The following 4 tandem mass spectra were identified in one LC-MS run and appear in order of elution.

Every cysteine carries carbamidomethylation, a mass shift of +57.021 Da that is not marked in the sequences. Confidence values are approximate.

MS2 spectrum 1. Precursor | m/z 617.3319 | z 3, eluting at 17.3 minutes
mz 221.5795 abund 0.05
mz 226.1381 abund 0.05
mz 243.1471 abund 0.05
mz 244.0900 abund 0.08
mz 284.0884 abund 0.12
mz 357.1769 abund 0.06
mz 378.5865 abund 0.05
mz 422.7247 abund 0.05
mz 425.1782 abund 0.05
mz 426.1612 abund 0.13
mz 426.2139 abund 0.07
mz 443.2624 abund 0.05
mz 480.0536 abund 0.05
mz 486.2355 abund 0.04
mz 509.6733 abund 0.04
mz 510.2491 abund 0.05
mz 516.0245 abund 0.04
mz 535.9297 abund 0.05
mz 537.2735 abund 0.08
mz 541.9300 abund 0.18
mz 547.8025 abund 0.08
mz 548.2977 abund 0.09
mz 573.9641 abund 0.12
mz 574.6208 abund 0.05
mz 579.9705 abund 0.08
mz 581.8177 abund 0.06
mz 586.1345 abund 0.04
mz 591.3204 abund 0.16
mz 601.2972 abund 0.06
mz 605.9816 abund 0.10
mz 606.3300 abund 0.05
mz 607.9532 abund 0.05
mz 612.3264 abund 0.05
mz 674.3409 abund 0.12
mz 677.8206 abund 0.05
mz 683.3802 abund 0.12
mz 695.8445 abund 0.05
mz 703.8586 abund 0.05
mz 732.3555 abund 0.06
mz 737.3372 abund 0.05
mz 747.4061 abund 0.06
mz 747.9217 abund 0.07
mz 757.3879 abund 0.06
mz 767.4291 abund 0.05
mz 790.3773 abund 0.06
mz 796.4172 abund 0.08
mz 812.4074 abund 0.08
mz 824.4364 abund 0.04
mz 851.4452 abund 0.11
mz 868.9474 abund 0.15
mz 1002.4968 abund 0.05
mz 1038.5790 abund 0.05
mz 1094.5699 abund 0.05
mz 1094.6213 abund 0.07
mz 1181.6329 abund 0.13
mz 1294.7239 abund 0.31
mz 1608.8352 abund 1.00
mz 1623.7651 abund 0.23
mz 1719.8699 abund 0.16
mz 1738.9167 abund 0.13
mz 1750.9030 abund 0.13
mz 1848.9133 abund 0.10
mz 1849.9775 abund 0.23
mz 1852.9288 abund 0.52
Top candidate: IQDGAAISGGKPGGPKPDGK (good, 90%)
Assigned peaks:
mz 221.5795 abund 0.05 (?)
mz 226.1381 abund 0.05 (?)
mz 243.1471 abund 0.05 (int. GGK)
mz 244.0900 abund 0.08 (?)
mz 284.0884 abund 0.12 (?)
mz 357.1769 abund 0.06 (b_3)
mz 378.5865 abund 0.05 (?)
mz 422.7247 abund 0.05 (?)
mz 425.1782 abund 0.05 (?)
mz 426.1612 abund 0.13 (?)
mz 426.2139 abund 0.07 (?)
mz 443.2624 abund 0.05 (?)
mz 480.0536 abund 0.05 (?)
mz 486.2355 abund 0.04 (?)
mz 509.6733 abund 0.04 (?)
mz 510.2491 abund 0.05 (?)
mz 516.0245 abund 0.04 (?)
mz 535.9297 abund 0.05 (?)
mz 537.2735 abund 0.08 (?)
mz 541.9300 abund 0.18 (?)
mz 547.8025 abund 0.08 (y_12++)
mz 548.2977 abund 0.09 (b_12++)
mz 573.9641 abund 0.12 (?)
mz 574.6208 abund 0.05 (?)
mz 579.9705 abund 0.08 (?)
mz 581.8177 abund 0.06 (?)
mz 586.1345 abund 0.04 (?)
mz 591.3204 abund 0.16 (y_13++)
mz 601.2972 abund 0.06 (?)
mz 605.9816 abund 0.10 (?)
mz 606.3300 abund 0.05 (?)
mz 607.9532 abund 0.05 (?)
mz 612.3264 abund 0.05 (?)
mz 674.3409 abund 0.12 (?)
mz 677.8206 abund 0.05 (?)
mz 683.3802 abund 0.12 (y_15++)
mz 695.8445 abund 0.05 (?)
mz 703.8586 abund 0.05 (?)
mz 732.3555 abund 0.06 (?)
mz 737.3372 abund 0.05 (?)
mz 747.4061 abund 0.06 (y_17++)
mz 747.9217 abund 0.07 (?)
mz 757.3879 abund 0.06 (?)
mz 767.4291 abund 0.05 (?)
mz 790.3773 abund 0.06 (?)
mz 796.4172 abund 0.08 (y_18-NH3++)
mz 812.4074 abund 0.08 (?)
mz 824.4364 abund 0.04 (?)
mz 851.4452 abund 0.11 (?)
mz 868.9474 abund 0.15 (y_19++)
mz 1002.4968 abund 0.05 (?)
mz 1038.5790 abund 0.05 (?)
mz 1094.5699 abund 0.05 (?)
mz 1094.6213 abund 0.07 (?)
mz 1181.6329 abund 0.13 (y_13)
mz 1294.7239 abund 0.31 (y_14)
mz 1608.8352 abund 1.00 (y_18)
mz 1623.7651 abund 0.23 (?)
mz 1719.8699 abund 0.16 (y_19-NH3)
mz 1738.9167 abund 0.13 (?)
mz 1750.9030 abund 0.13 (?)
mz 1848.9133 abund 0.10 (?)
mz 1849.9775 abund 0.23 (prec)
mz 1852.9288 abund 0.52 (?)

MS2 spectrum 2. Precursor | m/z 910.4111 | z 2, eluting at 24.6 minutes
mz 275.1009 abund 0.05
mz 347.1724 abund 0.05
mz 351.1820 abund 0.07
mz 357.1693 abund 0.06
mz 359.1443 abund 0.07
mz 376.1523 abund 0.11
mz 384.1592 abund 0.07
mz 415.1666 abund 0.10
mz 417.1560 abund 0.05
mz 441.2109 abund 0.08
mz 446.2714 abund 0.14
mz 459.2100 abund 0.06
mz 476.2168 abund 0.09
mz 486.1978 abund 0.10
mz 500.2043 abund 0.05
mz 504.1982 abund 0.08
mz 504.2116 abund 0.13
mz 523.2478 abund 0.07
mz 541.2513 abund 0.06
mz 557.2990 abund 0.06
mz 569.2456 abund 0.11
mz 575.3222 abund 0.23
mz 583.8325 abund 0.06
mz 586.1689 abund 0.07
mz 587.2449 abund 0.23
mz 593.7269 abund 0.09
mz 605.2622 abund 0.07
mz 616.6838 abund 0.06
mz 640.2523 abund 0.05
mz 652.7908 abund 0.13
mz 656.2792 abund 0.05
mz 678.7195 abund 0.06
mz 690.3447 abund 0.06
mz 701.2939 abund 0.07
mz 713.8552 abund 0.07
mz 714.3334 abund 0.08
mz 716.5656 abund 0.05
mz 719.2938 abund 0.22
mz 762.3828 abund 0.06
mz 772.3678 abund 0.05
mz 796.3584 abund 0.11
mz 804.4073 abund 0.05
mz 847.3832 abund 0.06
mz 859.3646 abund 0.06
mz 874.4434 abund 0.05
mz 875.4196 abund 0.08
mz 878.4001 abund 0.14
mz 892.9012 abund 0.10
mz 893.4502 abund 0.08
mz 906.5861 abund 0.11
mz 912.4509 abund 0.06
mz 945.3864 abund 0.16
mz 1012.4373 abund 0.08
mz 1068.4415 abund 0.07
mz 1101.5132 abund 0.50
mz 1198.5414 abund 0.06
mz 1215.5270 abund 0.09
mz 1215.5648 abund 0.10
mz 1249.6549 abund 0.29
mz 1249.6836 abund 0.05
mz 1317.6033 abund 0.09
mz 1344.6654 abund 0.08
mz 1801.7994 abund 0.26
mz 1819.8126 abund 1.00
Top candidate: EVM[Oxidation]GATNPENADEGTIR (firm, 99%)
Assigned peaks:
mz 275.1009 abund 0.05 (?)
mz 347.1724 abund 0.05 (?)
mz 351.1820 abund 0.07 (?)
mz 357.1693 abund 0.06 (?)
mz 359.1443 abund 0.07 (?)
mz 376.1523 abund 0.11 (b_3)
mz 384.1592 abund 0.07 (?)
mz 415.1666 abund 0.10 (b_4-H2O)
mz 417.1560 abund 0.05 (?)
mz 441.2109 abund 0.08 (?)
mz 446.2714 abund 0.14 (y_4)
mz 459.2100 abund 0.06 (?)
mz 476.2168 abund 0.09 (a_5)
mz 486.1978 abund 0.10 (b_5-H2O)
mz 500.2043 abund 0.05 (?)
mz 504.1982 abund 0.08 (?)
mz 504.2116 abund 0.13 (b_5)
mz 523.2478 abund 0.07 (?)
mz 541.2513 abund 0.06 (?)
mz 557.2990 abund 0.06 (y_5-H2O)
mz 569.2456 abund 0.11 (?)
mz 575.3222 abund 0.23 (y_5)
mz 583.8325 abund 0.06 (?)
mz 586.1689 abund 0.07 (?)
mz 587.2449 abund 0.23 (b_6-H2O)
mz 593.7269 abund 0.09 (?)
mz 605.2622 abund 0.07 (b_6)
mz 616.6838 abund 0.06 (?)
mz 640.2523 abund 0.05 (?)
mz 652.7908 abund 0.13 (?)
mz 656.2792 abund 0.05 (?)
mz 678.7195 abund 0.06 (?)
mz 690.3447 abund 0.06 (y_6)
mz 701.2939 abund 0.07 (b_7-H2O)
mz 713.8552 abund 0.07 (?)
mz 714.3334 abund 0.08 (y_14-NH3++)
mz 716.5656 abund 0.05 (?)
mz 719.2938 abund 0.22 (b_7)
mz 762.3828 abund 0.06 (?)
mz 772.3678 abund 0.05 (?)
mz 796.3584 abund 0.11 (y_15++)
mz 804.4073 abund 0.05 (?)
mz 847.3832 abund 0.06 (?)
mz 859.3646 abund 0.06 (?)
mz 874.4434 abund 0.05 (?)
mz 875.4196 abund 0.08 (y_8)
mz 878.4001 abund 0.14 (?)
mz 892.9012 abund 0.10 (?)
mz 893.4502 abund 0.08 (?)
mz 906.5861 abund 0.11 (?)
mz 912.4509 abund 0.06 (?)
mz 945.3864 abund 0.16 (b_9)
mz 1012.4373 abund 0.08 (?)
mz 1068.4415 abund 0.07 (?)
mz 1101.5132 abund 0.50 (y_10)
mz 1198.5414 abund 0.06 (y_11-NH3)
mz 1215.5270 abund 0.09 (?)
mz 1215.5648 abund 0.10 (y_11)
mz 1249.6549 abund 0.29 (?)
mz 1249.6836 abund 0.05 (?)
mz 1317.6033 abund 0.09 (?)
mz 1344.6654 abund 0.08 (?)
mz 1801.7994 abund 0.26 (?)
mz 1819.8126 abund 1.00 (prec)

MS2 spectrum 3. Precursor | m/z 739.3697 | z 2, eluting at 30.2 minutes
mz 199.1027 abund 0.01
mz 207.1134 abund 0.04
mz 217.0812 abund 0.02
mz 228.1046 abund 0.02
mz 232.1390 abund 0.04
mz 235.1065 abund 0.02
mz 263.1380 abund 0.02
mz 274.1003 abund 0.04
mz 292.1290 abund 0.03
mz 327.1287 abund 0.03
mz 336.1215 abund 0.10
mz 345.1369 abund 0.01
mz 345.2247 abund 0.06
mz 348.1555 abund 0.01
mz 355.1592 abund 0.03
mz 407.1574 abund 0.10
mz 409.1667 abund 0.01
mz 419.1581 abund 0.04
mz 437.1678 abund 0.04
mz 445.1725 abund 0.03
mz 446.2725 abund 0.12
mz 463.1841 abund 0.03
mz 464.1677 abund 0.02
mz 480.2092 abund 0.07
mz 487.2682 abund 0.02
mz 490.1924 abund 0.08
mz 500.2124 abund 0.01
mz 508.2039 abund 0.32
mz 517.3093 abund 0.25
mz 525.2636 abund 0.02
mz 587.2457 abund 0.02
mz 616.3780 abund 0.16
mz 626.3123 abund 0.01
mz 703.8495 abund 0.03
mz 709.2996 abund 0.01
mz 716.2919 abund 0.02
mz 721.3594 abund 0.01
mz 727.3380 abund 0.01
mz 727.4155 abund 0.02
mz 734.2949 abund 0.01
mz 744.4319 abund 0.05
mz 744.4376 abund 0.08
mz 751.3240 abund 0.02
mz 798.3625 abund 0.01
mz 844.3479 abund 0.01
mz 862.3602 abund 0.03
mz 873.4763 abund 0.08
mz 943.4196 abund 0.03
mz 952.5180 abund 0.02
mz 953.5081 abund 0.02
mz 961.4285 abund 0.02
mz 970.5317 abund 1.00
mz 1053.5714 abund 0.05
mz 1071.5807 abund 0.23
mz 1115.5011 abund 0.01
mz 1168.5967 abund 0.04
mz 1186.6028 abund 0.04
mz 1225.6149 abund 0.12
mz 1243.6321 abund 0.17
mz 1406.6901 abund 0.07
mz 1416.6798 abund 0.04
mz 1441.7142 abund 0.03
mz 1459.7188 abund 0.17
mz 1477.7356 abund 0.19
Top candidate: AYGDTPEQVATLGR (firm, 99%)
Assigned peaks:
mz 199.1027 abund 0.01 (?)
mz 207.1134 abund 0.04 (a_2)
mz 217.0812 abund 0.02 (int. DT)
mz 228.1046 abund 0.02 (?)
mz 232.1390 abund 0.04 (y_2)
mz 235.1065 abund 0.02 (b_2)
mz 263.1380 abund 0.02 (?)
mz 274.1003 abund 0.04 (?)
mz 292.1290 abund 0.03 (b_3)
mz 327.1287 abund 0.03 (?)
mz 336.1215 abund 0.10 (int. YGD)
mz 345.1369 abund 0.01 (?)
mz 345.2247 abund 0.06 (y_3)
mz 348.1555 abund 0.01 (?)
mz 355.1592 abund 0.03 (int. PEQ)
mz 407.1574 abund 0.10 (b_4)
mz 409.1667 abund 0.01 (?)
mz 419.1581 abund 0.04 (?)
mz 437.1678 abund 0.04 (int. YGDT)
mz 445.1725 abund 0.03 (?)
mz 446.2725 abund 0.12 (y_4)
mz 463.1841 abund 0.03 (?)
mz 464.1677 abund 0.02 (?)
mz 480.2092 abund 0.07 (a_5)
mz 487.2682 abund 0.02 (?)
mz 490.1924 abund 0.08 (b_5-H2O)
mz 500.2124 abund 0.01 (?)
mz 508.2039 abund 0.32 (b_5)
mz 517.3093 abund 0.25 (y_5)
mz 525.2636 abund 0.02 (int. PEQVA)
mz 587.2457 abund 0.02 (b_6-H2O)
mz 616.3780 abund 0.16 (y_6)
mz 626.3123 abund 0.01 (int. PEQVAT)
mz 703.8495 abund 0.03 (y_13++)
mz 709.2996 abund 0.01 (?)
mz 716.2919 abund 0.02 (b_7-H2O)
mz 721.3594 abund 0.01 (?)
mz 727.3380 abund 0.01 (?)
mz 727.4155 abund 0.02 (y_7-NH3)
mz 734.2949 abund 0.01 (b_7)
mz 744.4319 abund 0.05 (?)
mz 744.4376 abund 0.08 (y_7)
mz 751.3240 abund 0.02 (?)
mz 798.3625 abund 0.01 (?)
mz 844.3479 abund 0.01 (b_8-H2O)
mz 862.3602 abund 0.03 (b_8)
mz 873.4763 abund 0.08 (y_8)
mz 943.4196 abund 0.03 (b_9-H2O)
mz 952.5180 abund 0.02 (y_9-H2O)
mz 953.5081 abund 0.02 (y_9-NH3)
mz 961.4285 abund 0.02 (b_9)
mz 970.5317 abund 1.00 (y_9)
mz 1053.5714 abund 0.05 (y_10-H2O)
mz 1071.5807 abund 0.23 (y_10)
mz 1115.5011 abund 0.01 (b_11-H2O)
mz 1168.5967 abund 0.04 (y_11-H2O)
mz 1186.6028 abund 0.04 (y_11)
mz 1225.6149 abund 0.12 (y_12-H2O)
mz 1243.6321 abund 0.17 (y_12)
mz 1406.6901 abund 0.07 (y_13)
mz 1416.6798 abund 0.04 (?)
mz 1441.7142 abund 0.03 (?)
mz 1459.7188 abund 0.17 (?)
mz 1477.7356 abund 0.19 (prec)

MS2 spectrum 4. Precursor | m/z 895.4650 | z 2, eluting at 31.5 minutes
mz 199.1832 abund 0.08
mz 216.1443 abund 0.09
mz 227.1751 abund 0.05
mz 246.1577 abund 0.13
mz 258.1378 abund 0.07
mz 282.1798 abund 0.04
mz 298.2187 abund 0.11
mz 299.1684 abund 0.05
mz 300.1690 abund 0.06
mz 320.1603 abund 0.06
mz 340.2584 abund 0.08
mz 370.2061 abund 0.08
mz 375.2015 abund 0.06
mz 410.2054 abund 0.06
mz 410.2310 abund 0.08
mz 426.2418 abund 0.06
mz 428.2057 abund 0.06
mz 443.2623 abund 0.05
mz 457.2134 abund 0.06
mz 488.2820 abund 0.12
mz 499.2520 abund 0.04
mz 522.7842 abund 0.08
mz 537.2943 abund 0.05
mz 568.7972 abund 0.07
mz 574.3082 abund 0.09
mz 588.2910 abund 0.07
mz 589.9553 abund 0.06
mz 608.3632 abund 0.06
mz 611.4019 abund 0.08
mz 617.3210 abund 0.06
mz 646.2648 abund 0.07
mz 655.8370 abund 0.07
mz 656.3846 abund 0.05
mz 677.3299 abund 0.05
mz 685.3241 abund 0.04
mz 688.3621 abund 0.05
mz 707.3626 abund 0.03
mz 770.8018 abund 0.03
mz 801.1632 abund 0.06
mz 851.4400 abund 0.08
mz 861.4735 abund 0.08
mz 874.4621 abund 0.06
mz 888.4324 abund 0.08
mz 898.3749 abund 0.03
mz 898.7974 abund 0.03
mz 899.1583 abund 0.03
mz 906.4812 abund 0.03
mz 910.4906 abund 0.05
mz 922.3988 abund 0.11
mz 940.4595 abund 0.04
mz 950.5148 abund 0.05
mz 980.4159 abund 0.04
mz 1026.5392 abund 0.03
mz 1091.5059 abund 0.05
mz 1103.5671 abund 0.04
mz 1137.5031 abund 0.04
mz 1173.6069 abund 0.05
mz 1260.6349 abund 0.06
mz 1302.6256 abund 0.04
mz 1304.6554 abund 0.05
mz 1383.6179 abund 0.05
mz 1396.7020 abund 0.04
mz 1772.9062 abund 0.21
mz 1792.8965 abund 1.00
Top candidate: ANLATFEAQRAEIEAR (good, 90%)
Assigned peaks:
mz 199.1832 abund 0.08 (?)
mz 216.1443 abund 0.09 (?)
mz 227.1751 abund 0.05 (?)
mz 246.1577 abund 0.13 (y_2)
mz 258.1378 abund 0.07 (?)
mz 282.1798 abund 0.04 (?)
mz 298.2187 abund 0.11 (?)
mz 299.1684 abund 0.05 (b_3)
mz 300.1690 abund 0.06 (?)
mz 320.1603 abund 0.06 (?)
mz 340.2584 abund 0.08 (?)
mz 370.2061 abund 0.08 (b_4)
mz 375.2015 abund 0.06 (y_3)
mz 410.2054 abund 0.06 (?)
mz 410.2310 abund 0.08 (?)
mz 426.2418 abund 0.06 (?)
mz 428.2057 abund 0.06 (?)
mz 443.2623 abund 0.05 (?)
mz 457.2134 abund 0.06 (?)
mz 488.2820 abund 0.12 (y_4)
mz 499.2520 abund 0.04 (?)
mz 522.7842 abund 0.08 (?)
mz 537.2943 abund 0.05 (?)
mz 568.7972 abund 0.07 (?)
mz 574.3082 abund 0.09 (?)
mz 588.2910 abund 0.07 (?)
mz 589.9553 abund 0.06 (?)
mz 608.3632 abund 0.06 (?)
mz 611.4019 abund 0.08 (?)
mz 617.3210 abund 0.06 (y_5)
mz 646.2648 abund 0.07 (?)
mz 655.8370 abund 0.07 (?)
mz 656.3846 abund 0.05 (?)
mz 677.3299 abund 0.05 (?)
mz 685.3241 abund 0.04 (?)
mz 688.3621 abund 0.05 (y_6)
mz 707.3626 abund 0.03 (?)
mz 770.8018 abund 0.03 (?)
mz 801.1632 abund 0.06 (?)
mz 851.4400 abund 0.08 (y_15-NH3++)
mz 861.4735 abund 0.08 (?)
mz 874.4621 abund 0.06 (?)
mz 888.4324 abund 0.08 (?)
mz 898.3749 abund 0.03 (?)
mz 898.7974 abund 0.03 (?)
mz 899.1583 abund 0.03 (?)
mz 906.4812 abund 0.03 (?)
mz 910.4906 abund 0.05 (?)
mz 922.3988 abund 0.11 (?)
mz 940.4595 abund 0.04 (?)
mz 950.5148 abund 0.05 (?)
mz 980.4159 abund 0.04 (?)
mz 1026.5392 abund 0.03 (y_9-NH3)
mz 1091.5059 abund 0.05 (?)
mz 1103.5671 abund 0.04 (?)
mz 1137.5031 abund 0.04 (?)
mz 1173.6069 abund 0.05 (b_11)
mz 1260.6349 abund 0.06 (?)
mz 1302.6256 abund 0.04 (b_12)
mz 1304.6554 abund 0.05 (?)
mz 1383.6179 abund 0.05 (?)
mz 1396.7020 abund 0.04 (?)
mz 1772.9062 abund 0.21 (?)
mz 1792.8965 abund 1.00 (?)

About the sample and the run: Organism(s): Caulobacter vibrioides NA1000. The peptides result from digestion with trypsin. Instrument: timsTOF Pro.